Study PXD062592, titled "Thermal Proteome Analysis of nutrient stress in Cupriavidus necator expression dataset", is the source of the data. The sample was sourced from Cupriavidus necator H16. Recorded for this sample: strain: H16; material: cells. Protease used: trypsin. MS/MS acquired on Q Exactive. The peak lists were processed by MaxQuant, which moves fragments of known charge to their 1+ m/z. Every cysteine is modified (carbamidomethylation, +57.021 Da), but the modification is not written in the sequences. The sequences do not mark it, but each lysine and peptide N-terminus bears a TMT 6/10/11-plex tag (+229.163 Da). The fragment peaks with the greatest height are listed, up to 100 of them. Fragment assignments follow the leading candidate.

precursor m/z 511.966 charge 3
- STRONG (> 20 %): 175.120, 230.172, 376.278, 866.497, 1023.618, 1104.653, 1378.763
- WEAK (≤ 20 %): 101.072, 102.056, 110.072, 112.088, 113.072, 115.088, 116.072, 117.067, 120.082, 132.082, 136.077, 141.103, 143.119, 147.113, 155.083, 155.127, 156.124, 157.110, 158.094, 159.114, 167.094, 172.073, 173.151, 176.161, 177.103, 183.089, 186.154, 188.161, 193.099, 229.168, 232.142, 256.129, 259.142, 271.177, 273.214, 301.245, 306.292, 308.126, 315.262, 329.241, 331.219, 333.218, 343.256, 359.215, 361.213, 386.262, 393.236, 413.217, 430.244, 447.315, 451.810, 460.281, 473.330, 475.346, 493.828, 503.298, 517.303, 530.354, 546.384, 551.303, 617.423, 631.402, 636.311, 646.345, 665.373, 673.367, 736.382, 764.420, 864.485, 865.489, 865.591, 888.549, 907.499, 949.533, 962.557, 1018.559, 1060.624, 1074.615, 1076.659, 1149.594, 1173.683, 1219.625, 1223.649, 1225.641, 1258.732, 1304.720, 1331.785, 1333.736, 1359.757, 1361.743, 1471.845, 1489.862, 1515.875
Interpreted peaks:
whole tag 230.172
y1 175.120
b6 1104.653
a6 1076.659
y9 1173.683
y6 888.549
y1-NH3 158.094
y4-NH3 413.217
y4 430.244
imm R-NH3 112.088
b1 361.213
y8 1074.615
b4 646.345
a1 333.218
b8 1258.732
y2-NH3 259.142
b3 517.303
imm E 102.056
b2 460.281
PGT internal 256.129
y1-H2O 157.110
Suggested sequence: MVGETKPGTR (0.99)
Molecular formula: C60[13C]8H118N16[15N]2O19S
Explained intensity: 33%
Backbone bonds with an ion: 7 of 9
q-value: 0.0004
From protein: Probable periplasmic serine endoprotease DegP-like (H16_A2560, Q0K8M8)
Location: 345-354
Measured neutral mass: 1532.876 Da
Residues the ladder does not order: T5-K6, P7-G8